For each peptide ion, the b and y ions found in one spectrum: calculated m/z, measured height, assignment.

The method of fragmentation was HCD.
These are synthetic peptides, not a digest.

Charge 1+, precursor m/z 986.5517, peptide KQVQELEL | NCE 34
257.161 (42) [b(2)]
261.145 (11) [y(2)]
356.229 (100) [b(3)]
484.288 (34) [b(4)]
613.330 (99) [b(5)]
726.414 (80) [b(6)]
855.457 (59) [b(7)]

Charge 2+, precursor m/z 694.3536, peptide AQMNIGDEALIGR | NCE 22
200.103 (47) [b(2)]
232.140 (33) [y(2)]
331.143 (12) [b(3)]
345.224 (11) [y(3)]
445.186 (12) [b(4)]
558.270 (36) [b(5)]
594.806 (18) [y(11)++]
658.835 (7) [y(12)++]
773.415 (8) [y(7)]
830.437 (100) [y(8)]
930.399 (8) [b(9)]
943.521 (24) [y(9)]
1057.564 (25) [y(10)]
1156.567 (7) [b(11)]
1188.604 (40) [y(11)]

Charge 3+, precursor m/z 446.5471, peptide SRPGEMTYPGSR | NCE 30
175.119 (11) [y(1)]
208.616 (27) [y(4)++]
244.140 (6) [b(2)]
262.151 (1) [y(2)]
290.148 (2) [y(5)++]
319.172 (16) [y(3)]
380.176 (5) [b(7)++]
398.215 (2) [b(4)]
416.225 (100) [y(4)]
527.257 (20) [b(5)]
579.289 (13) [y(5)]
658.298 (13) [b(6)]
680.336 (8) [y(6)]
759.345 (21) [b(7)]
922.409 (2) [b(8)]

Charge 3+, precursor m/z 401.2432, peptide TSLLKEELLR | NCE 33
175.119 (32) [y(1)]
189.087 (19) [b(2)]
288.203 (20) [y(2)]
394.237 (46) [y(6)++]
401.221 (43) [b(7)++]
401.287 (42) [y(3)]
450.779 (31) [y(7)++]
507.321 (14) [y(8)++]
530.330 (33) [y(4)]
550.837 (29) [y(9)++]
659.372 (100) [y(5)]
787.467 (77) [y(6)]
900.551 (24) [y(7)]

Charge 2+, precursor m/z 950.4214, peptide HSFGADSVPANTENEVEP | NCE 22
116.071 (7) [y(1)]
245.113 (10) [y(2)]
344.182 (4) [y(3)]
702.284 (6) [b(7)]
778.834 (31) [b(15)++]
801.353 (100) [b(8)]
828.368 (15) [b(16)++]
892.890 (34) [b(17)++]
1099.490 (36) [y(10)]
1313.576 (6) [b(13)]
1556.661 (6) [b(15)]
1655.730 (12) [b(16)]

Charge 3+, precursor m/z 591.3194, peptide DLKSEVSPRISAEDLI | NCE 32
132.102 (100) [y(1)]
229.118 (5) [b(2)]
245.186 (62) [y(2)]
287.148 (1) [b(5)++]
336.682 (1) [b(6)++]
357.213 (5) [b(3)]
360.213 (1) [y(3)]
380.198 (1) [b(7)++]
428.724 (1) [b(8)++]
444.245 (8) [b(4)]
506.775 (1) [b(9)++]
507.285 (1) [y(9)++]
563.317 (1) [b(10)++]
573.288 (5) [b(5)]
606.833 (2) [b(11)++]
642.351 (6) [b(12)++]
672.356 (5) [b(6)]
706.873 (15) [b(13)++]
759.388 (2) [b(7)]
760.409 (1) [y(7)]
764.386 (47) [b(14)++]
820.928 (4) [b(15)++]
1013.563 (1) [y(9)]

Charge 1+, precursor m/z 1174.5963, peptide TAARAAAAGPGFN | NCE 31
400.230 (63) [b(4)]
434.203 (100) [y(4)]
471.267 (35) [b(5)]
491.225 (65) [y(5)]
562.262 (62) [y(6)]
633.299 (38) [y(7)]
684.379 (63) [b(8)]
741.400 (50) [b(9)]
1042.543 (98) [b(12)]

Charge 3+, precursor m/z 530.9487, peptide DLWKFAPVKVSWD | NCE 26
134.045 (61) [y(1)]
229.118 (25) [b(2)]
320.124 (6) [y(2)]
345.684 (4) [b(5)++]
381.203 (9) [b(6)++]
407.156 (3) [y(3)]
415.198 (12) [b(3)]
415.724 (100) [y(7)++]
429.729 (8) [b(7)++]
451.243 (4) [y(8)++]
506.225 (2) [y(4)]
543.293 (8) [b(4)]
588.824 (9) [y(10)++]
592.845 (6) [b(10)++]
634.320 (29) [y(5)]
636.361 (11) [b(11)++]
681.864 (58) [y(11)++]
690.361 (27) [b(5)]
729.401 (10) [b(12)++]
733.388 (22) [y(6)]
761.398 (58) [b(6)]
830.441 (53) [y(7)]
901.478 (7) [y(8)]
957.519 (7) [b(8)]
1048.546 (12) [y(9)]
1085.614 (1) [b(9)]

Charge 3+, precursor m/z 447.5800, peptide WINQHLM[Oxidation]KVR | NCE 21
175.119 (2) [y(1)]
274.187 (1) [y(2)]
275.163 (1) [y(4)++]
300.171 (8) [b(2)]
331.705 (2) [y(5)++]
396.711 (1) [b(6)++]
400.234 (3) [y(6)++]
402.282 (1) [y(3)]
414.214 (1) [b(3)]
464.263 (3) [y(7)++]
521.285 (100) [y(8)++]
549.318 (2) [y(4)]
577.827 (53) [y(9)++]
583.811 (1) [b(9)++]
662.402 (1) [y(5)]
679.331 (1) [b(5)]
799.461 (1) [y(6)]

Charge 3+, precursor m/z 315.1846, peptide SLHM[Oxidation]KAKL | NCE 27
132.102 (10) [y(1)]
201.123 (9) [b(2)]
260.197 (13) [y(2)]
303.686 (9) [y(5)++]
338.182 (9) [b(3)]
372.215 (100) [y(6)++]
428.757 (18) [y(7)++]
459.329 (7) [y(4)]
606.364 (12) [y(5)]

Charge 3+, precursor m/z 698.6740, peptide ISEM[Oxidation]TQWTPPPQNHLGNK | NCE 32
147.113 (4) [y(1)]
201.123 (7) [b(2)]
261.156 (2) [y(2)]
318.177 (9) [y(3)]
431.261 (4) [y(4)]
454.241 (15) [y(8)++]
477.201 (5) [b(4)]
502.767 (51) [y(9)++]
551.294 (100) [y(10)++]
568.320 (4) [y(5)]
601.817 (5) [y(11)++]
682.363 (5) [y(6)]
706.308 (11) [b(6)]
810.422 (2) [y(7)]
892.387 (4) [b(7)]
907.474 (45) [y(8)]
947.449 (1) [y(16)++]
990.965 (2) [y(17)++]
993.435 (2) [b(8)]
1004.527 (50) [y(9)]
1101.580 (70) [y(10)]
1202.628 (5) [y(11)]
1388.707 (2) [y(12)]

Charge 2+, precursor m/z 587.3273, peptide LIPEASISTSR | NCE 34
175.119 (4) [y(1)]
227.175 (9) [b(2)]
262.151 (1) [y(2)]
363.199 (3) [y(3)]
450.231 (22) [y(4)]
474.243 (97) [y(9)++]
563.315 (14) [y(5)]
650.347 (33) [y(6)]
721.384 (100) [y(7)]
850.427 (52) [y(8)]
947.479 (86) [y(9)]

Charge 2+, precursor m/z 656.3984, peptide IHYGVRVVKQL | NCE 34
132.102 (2) [y(1)]
251.150 (70) [b(2)]
260.160 (7) [y(2)]
388.255 (8) [y(3)]
414.214 (18) [b(3)]
462.774 (1) [b(8)++]
526.822 (4) [b(9)++]
590.851 (18) [b(10)++]
599.856 (38) [y(10)++]
726.405 (3) [b(6)]
742.493 (3) [y(6)]
825.473 (2) [b(7)]
841.562 (3) [y(7)]
898.583 (37) [y(8)]
924.541 (7) [b(8)]
1052.636 (23) [b(9)]
1061.647 (100) [y(9)]
1198.705 (2) [y(10)]

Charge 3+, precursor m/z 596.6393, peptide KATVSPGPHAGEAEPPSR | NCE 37
175.119 (8) [y(1)]
200.139 (11) [b(2)]
228.632 (2) [y(4)++]
262.151 (1) [y(2)]
292.674 (1) [b(6)++]
301.187 (2) [b(3)]
321.184 (1) [b(7)++]
359.204 (6) [y(3)]
400.255 (3) [b(4)]
438.240 (13) [b(9)++]
456.257 (100) [y(4)]
473.759 (2) [b(10)++]
487.287 (3) [b(5)]
502.270 (1) [b(11)++]
525.752 (10) [y(10)++]
566.791 (2) [b(12)++]
574.278 (19) [y(11)++]
584.340 (1) [b(6)]
585.299 (8) [y(5)]
602.309 (2) [b(13)++]
602.789 (14) [y(12)++]
641.362 (15) [b(7)]
651.315 (65) [y(13)++]
656.336 (17) [y(6)]
666.831 (1) [b(14)++]
694.831 (26) [y(14)++]
738.414 (3) [b(8)]
744.365 (3) [y(15)++]
785.379 (6) [y(7)]
794.889 (8) [y(16)++]
830.408 (8) [y(17)++]
842.400 (44) [y(8)]
913.437 (38) [y(9)]
1050.496 (8) [y(10)]
1147.549 (4) [y(11)]
1204.571 (9) [y(12)]
1301.623 (10) [y(13)]
1332.654 (1) [b(14)]
1388.655 (2) [y(14)]